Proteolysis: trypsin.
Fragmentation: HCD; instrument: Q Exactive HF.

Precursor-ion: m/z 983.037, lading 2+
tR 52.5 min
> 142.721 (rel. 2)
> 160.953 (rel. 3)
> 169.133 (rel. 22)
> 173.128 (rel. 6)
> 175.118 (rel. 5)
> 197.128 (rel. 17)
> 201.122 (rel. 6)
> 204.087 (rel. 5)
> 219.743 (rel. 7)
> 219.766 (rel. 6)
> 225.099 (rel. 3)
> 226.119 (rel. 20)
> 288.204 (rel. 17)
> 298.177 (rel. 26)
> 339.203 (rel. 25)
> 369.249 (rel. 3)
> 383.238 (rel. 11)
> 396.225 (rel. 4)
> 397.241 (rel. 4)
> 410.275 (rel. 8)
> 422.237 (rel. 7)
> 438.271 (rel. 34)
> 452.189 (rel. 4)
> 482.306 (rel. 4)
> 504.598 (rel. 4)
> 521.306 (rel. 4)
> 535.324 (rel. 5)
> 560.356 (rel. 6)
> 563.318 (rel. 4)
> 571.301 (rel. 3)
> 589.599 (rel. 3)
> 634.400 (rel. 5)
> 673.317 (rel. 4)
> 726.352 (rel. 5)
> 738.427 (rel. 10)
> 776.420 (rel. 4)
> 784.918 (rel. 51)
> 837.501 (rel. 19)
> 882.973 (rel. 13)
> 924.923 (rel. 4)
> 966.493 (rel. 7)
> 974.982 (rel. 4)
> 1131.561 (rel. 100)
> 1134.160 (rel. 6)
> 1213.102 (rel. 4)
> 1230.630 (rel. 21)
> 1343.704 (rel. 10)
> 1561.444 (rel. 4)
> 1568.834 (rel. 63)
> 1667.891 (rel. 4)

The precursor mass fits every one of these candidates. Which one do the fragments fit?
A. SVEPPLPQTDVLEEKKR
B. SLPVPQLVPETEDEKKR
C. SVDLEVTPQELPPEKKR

B fits best. The matched b and y ions number 2 for A, 12 for B and 2 for C.

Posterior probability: 0.99
Matched peaks: {"y9": 1131.561, "y13": 1568.834, "y13²⁺": 784.918, "int. VPQL": 438.271, "b3": 298.177, "int. PQL": 339.203, "int. PV-CO": 169.133, "y10": 1230.630, "int. PQ": 226.119, "int. PV": 197.128, "y15²⁺": 882.973, "y11": 1343.704, "int. PVPQ": 422.237, "b2": 201.122, "a2": 173.128, "y4": 560.356, "y1": 175.118, "int. PVPQL": 535.324, "y14": 1667.891, "b4": 397.241, "a4": 369.249}